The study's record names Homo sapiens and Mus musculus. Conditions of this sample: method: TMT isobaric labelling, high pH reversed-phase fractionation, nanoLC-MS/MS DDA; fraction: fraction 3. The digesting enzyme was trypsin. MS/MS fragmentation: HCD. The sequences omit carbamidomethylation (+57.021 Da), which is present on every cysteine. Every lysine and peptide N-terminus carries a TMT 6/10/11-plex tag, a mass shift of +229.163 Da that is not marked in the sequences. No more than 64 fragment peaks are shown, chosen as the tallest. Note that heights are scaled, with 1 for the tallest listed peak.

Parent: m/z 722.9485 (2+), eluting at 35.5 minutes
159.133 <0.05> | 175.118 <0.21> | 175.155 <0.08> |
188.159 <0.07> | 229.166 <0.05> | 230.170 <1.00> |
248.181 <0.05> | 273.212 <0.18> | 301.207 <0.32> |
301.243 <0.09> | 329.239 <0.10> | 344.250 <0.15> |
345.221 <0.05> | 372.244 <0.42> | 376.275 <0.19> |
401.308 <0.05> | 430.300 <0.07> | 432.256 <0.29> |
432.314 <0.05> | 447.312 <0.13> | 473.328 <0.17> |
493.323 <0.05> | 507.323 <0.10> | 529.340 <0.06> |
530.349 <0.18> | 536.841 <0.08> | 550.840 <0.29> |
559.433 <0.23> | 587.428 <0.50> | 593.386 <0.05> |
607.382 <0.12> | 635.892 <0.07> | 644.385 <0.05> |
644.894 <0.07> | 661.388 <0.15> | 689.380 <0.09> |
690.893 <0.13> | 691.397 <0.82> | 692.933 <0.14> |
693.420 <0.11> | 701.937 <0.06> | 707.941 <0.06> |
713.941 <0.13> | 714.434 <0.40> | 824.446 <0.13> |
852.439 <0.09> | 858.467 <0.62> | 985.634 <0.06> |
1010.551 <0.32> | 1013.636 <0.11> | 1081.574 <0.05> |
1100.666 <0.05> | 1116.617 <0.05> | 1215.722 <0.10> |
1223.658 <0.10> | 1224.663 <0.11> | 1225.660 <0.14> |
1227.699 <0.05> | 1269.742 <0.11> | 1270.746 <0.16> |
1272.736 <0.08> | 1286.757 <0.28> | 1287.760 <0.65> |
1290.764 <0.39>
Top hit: KPLSESLGR - 0.95
Modifications: only the fixed ones
Calculated monoisotopic mass: 1443.8815 Da
Mass error: +0.6 ppm
Bond coverage: 5 of 8
Source protein: Exosome complex component RRP4 (Exosc2, Q8VBV3)
Location: 12-20
Species: Mus musculus
Observed mass: 1443.882 Da
Residues the ladder does not order: P2-E5
Peaks accounted for: y1 175.118 | whole tag 230.170 | y3 345.221 | y4 432.256 | b5++ 507.323 | b6++ 550.840 | a1 559.433 | b1 587.428 | b7++ 607.382 | b8++ 635.892 | p-H2O++ 713.941 | p-NH3++ 714.434 | y8 858.467 | b5 1013.636 | b6 1100.666